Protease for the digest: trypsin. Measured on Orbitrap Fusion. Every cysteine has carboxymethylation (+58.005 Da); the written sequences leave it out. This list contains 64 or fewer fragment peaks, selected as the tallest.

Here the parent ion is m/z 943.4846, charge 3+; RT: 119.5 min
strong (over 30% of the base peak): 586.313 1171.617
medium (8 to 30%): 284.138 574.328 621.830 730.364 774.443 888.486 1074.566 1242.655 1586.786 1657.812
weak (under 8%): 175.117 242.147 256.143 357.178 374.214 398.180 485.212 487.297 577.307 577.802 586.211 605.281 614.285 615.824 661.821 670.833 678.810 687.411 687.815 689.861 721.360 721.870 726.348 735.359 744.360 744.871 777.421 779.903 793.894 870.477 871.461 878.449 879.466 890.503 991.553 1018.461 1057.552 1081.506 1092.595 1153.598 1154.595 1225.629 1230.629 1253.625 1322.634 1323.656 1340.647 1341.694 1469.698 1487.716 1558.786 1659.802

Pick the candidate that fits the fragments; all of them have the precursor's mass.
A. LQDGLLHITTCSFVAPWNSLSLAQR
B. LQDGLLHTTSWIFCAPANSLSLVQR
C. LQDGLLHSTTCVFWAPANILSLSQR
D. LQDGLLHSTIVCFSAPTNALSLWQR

The answer is A. The b and y ions that match come to 26 for A, 4 for B, 6 for C and 4 for D.

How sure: 99%
Annotation: 175.12 = y1, 242.15 = b2, 256.14 = internal-PW-CO, 284.14 = internal-PW, 357.18 = b3, 374.21 = y3, 398.18 = internal-PWN, 485.21 = internal-PWNS, 487.30 = y4, 574.33 = y5, 577.31 = y10-H2O++, 577.80 = y10-NH3++, 586.31 = y10++, 621.83 = y11++, 661.82 = b12-H2O++, 670.83 = b12++, 687.41 = y6, 735.36 = b13-H2O++, 744.36 = b13++, 774.44 = y7, 777.42 = b7, 779.90 = y14-NH3++, 793.89 = b14++, 870.48 = y8-H2O, 871.46 = y8-NH3, 888.49 = y8, 890.50 = b8, 991.55 = b9, 1074.57 = y9, 1092.60 = b10, 1153.60 = y10-H2O, 1154.60 = y10-NH3, 1171.62 = y10, 1225.63 = y11-NH3, 1242.66 = y11, 1253.63 = b11, 1322.63 = b12-H2O, 1340.65 = b12, 1469.70 = b13-H2O, 1487.72 = b13, 1558.79 = y14-NH3, 1586.79 = b14, 1657.81 = b15